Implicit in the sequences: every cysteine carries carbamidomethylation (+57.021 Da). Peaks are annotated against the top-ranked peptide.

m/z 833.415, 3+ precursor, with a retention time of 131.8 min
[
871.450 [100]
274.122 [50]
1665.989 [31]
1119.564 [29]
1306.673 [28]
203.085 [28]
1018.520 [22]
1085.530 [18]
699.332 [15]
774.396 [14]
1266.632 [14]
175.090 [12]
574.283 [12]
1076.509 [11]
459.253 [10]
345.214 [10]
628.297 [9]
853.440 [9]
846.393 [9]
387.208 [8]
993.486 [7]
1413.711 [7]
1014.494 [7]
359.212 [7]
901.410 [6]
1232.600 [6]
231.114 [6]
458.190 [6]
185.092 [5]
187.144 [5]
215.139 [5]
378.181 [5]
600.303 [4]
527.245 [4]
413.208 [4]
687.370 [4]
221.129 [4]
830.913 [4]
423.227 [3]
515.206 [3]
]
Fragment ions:
  345.214 y3 +PTK
  459.253 y4 +N
  574.283 y5 +D
  687.370 y6 +I
  774.396 y7 +S
  871.450 y8 +P
  1018.520 y9 +F
  1119.564 y10 +T
  1266.632 y11 +F
  1413.711 y12 +F
  203.085 b2 +AM
  274.122 b3 +A
  387.208 b4 +L
  901.410 b10
  1014.494 b11 +L
  1085.530 b12 +A
  1232.600 b13 +F
  221.129 y4-H2O++
  853.440 y8-H2O
  175.090 a2
  359.212 a4
  185.092 int. PS
  458.190 int. PSSGE
  515.206 int. PSSGEG
  527.245 int. PSIDN
Rank 1: AMALPSSGEGLAFFTFPSIDNPTK
Estimated confidence: 99%
PTMs: none | Elemental formula: C114H172N26O35S | Calculated mass: 2497.2199 Da | Explained intensity: 73% | Backbone bonds with an ion: 15 of 23 | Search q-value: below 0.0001

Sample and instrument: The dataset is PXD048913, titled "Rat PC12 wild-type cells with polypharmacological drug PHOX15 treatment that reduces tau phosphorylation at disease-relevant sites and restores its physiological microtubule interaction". Species of origin: Rattus norvegicus. Proteolysis was carried out with trypsin. Acquired on Q Exactive.